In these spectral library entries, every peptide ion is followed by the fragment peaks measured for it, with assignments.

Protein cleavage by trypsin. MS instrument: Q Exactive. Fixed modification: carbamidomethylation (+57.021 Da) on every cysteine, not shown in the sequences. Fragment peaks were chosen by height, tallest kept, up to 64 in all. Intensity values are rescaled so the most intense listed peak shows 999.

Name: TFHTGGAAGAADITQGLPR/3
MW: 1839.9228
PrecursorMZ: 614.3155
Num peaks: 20
175.118 236 y(1)+
185.164 317
199.179 177
201.122 45
213.158 165
227.173 95
255.143 99 y(2)-NH3+
272.170 623 y(2)+
320.159 177
442.274 618 y(4)+
473.280 145
570.333 535 y(5)+
602.325 109
671.380 999 y(6)+
784.463 266 y(7)+
800.365 261 b(9)+
871.401 111 b(10)+
899.490 340 y(8)+
1015.510 340
1057.466 405 b(12)+
P(correct): 99%